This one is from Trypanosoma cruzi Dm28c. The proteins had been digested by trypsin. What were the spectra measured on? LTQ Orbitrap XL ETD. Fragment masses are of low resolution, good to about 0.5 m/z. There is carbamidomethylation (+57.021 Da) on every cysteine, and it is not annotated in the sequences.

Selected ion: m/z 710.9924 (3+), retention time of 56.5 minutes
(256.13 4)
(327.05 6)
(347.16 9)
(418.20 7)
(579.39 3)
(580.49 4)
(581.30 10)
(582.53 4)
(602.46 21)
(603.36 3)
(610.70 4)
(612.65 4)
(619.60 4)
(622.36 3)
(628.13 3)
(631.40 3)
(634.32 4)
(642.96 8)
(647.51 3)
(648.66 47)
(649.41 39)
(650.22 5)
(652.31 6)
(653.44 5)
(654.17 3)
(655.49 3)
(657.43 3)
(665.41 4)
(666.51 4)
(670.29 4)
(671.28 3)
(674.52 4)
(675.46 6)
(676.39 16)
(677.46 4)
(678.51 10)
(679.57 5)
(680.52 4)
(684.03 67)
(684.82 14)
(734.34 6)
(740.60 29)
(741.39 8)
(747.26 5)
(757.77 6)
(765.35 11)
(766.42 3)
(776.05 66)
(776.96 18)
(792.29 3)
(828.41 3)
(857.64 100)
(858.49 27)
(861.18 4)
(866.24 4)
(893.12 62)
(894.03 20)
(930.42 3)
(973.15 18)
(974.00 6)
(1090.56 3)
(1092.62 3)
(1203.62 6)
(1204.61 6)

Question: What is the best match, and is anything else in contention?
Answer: DACAYALYPYDACLSHLK
Estimated probability: 0.99
Could also be: none found

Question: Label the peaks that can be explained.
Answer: 347.16 is b3; 418.20 is b4; 579.39 is y5-H2O; 581.30 is b5; 602.46 is y10^2+; 634.32 is b6-H2O; 652.31 is b6; 684.03 is y11^2+; 740.60 is y12^2+; 765.35 is b7; 766.42 is b7 13C; 776.05 is y13^2+; 828.41 is y7; 857.64 is y14^2+; 893.12 is y15^2+; 973.15 is y16^2+; 1203.62 is y10; 1204.61 is y10 13C

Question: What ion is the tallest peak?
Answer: m/z 857.64 is due to y14^2+, that is, the last 14 residues (YALYPYDACLSHLK), charge 2+.

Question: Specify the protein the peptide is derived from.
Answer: RNA-binding protein (TCDM_00519, V5BWY8), residues 235 to 252.

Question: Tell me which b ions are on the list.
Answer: b3, b4, b5, b6 and b7.